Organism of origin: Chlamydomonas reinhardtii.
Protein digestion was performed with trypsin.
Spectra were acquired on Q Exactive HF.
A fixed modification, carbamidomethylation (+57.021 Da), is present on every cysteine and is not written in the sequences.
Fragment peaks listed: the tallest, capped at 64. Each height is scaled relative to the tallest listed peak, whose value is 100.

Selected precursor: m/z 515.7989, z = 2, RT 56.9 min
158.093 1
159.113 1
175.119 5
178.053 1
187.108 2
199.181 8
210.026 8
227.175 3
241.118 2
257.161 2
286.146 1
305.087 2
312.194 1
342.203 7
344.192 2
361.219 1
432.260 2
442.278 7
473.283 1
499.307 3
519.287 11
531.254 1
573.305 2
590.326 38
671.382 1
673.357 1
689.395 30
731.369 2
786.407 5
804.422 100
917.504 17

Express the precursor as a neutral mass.
1029.583 Da, obtained as 2 × (m/z − 1.00728).

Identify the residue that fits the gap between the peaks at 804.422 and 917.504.
The spacing comes out at 113.082. That corresponds to leucine or isoleucine (L/I), residue mass 113.084.

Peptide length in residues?
10 residues.

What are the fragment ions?
y8	804.422
y6	590.326
y7	689.395
y9	917.504
y5	519.287
a2	199.181
b3	342.203
y8-H2O	786.407
y1	175.119
b2	227.175
y4	432.260
y6-NH3	573.305
y2-NH3	257.161
int. SV	187.108
y3-NH3	344.192
y7-H2O	671.382
y1-NH3	158.093
int. SV-CO	159.113
y3	361.219

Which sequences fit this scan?
LLDVASASVR (99%)